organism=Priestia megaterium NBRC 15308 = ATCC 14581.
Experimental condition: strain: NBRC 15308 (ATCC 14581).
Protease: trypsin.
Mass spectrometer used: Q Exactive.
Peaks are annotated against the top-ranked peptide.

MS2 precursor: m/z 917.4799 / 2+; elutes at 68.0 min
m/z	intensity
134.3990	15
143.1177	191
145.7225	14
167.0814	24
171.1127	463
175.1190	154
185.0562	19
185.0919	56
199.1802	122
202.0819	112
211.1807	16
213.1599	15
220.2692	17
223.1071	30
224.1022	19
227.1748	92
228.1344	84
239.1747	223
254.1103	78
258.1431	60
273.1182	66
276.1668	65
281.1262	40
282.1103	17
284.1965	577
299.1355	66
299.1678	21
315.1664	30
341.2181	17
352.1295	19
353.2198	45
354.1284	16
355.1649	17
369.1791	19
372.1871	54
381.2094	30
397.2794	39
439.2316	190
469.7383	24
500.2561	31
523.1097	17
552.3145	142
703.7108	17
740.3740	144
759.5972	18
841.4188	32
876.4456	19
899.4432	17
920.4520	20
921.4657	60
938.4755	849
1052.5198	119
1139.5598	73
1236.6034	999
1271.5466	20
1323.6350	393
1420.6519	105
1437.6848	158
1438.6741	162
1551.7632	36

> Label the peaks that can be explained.
175.12 (y1 +R), 276.17 (y2 +T), 439.23 (y3 +Y), 552.31 (y4 +I), 740.37 (y6 +GM), 841.42 (y7 +T), 938.48 (y8 +P), 469.74 (y8(2+)), 1052.52 (y9 +N), 1139.56 (y10 +S), 1236.60 (y11 +P), 1323.64 (y12 +S), 1437.68 (y13 +N), 171.11 (b2 +AV), 284.20 (b3 +I), 397.28 (b4 +I), 1420.65 (y13-17), 143.12 (a2), 167.08 (internal SP-18), 185.09 (internal SP), 199.18 (internal II-28), 202.08 (internal NS), 213.16 (internal VI), 227.17 (internal II), 228.13 (internal IN), 281.13 (internal NSP-18), 299.14 (internal NSP), 315.17 (internal INS), 341.22 (internal IIN), 500.26 (internal PTGMI)

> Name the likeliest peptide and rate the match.
AVIINSPSNPTGMIYTR - 0.99

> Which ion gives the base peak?
m/z 1236.6034: y11, the last 11 residues (PSNPTGMIYTR), charge 1+.